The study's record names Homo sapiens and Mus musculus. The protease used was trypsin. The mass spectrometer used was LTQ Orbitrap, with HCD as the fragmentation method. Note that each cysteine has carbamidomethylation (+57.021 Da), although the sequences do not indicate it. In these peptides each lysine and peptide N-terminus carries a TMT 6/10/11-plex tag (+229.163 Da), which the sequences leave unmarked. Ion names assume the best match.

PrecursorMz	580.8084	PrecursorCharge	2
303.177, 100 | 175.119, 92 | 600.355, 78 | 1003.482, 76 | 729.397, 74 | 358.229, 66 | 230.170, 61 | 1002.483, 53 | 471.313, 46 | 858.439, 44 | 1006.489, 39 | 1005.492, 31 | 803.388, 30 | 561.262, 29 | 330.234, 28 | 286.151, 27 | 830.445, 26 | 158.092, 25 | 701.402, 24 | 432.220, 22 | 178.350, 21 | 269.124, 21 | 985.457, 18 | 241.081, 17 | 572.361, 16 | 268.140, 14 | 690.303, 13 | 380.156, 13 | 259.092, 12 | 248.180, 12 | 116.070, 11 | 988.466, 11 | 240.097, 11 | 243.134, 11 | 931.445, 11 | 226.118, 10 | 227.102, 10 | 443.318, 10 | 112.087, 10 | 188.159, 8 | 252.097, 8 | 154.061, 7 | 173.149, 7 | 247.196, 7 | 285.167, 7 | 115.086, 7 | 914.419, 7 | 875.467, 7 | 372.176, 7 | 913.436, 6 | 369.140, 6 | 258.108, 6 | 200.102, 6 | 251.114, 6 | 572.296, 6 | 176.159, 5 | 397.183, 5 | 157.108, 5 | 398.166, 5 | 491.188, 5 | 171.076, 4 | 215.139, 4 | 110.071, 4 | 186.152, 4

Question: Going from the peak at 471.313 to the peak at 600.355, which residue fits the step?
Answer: The spacing comes out at 129.042. That corresponds to glutamate (E), residue mass 129.043.

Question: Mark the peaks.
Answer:
mz,ion
175.119,y1 +R
303.177,y2 +Q
432.220,y3 +E
561.262,y4 +E
690.303,y5 +E
803.388,y6 +L
358.229,b1 +Q
471.313,b2 +L
600.355,b3 +E
729.397,b4 +E
858.439,b5 +E
157.108,y1-18
158.092,y1-17
285.167,y2-18
286.151,y2-17
330.234,a1
443.318,a2
572.361,a3
701.402,a4
830.445,a5
572.296,parent-17^2
215.139,internal LE-28
240.097,internal EQ-18
241.081,internal EE-18
243.134,internal LE
258.108,internal EQ
259.092,internal EE
372.176,internal LEE
112.087,immonium R-17
230.170,cleaved tag

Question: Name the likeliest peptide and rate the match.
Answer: QLEEEQR
Conf.: 0.99

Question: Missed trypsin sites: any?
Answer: No site was missed.

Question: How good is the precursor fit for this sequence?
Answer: The calculated m/z equals 580.8091; accordingly, the error equals -1.2 ppm.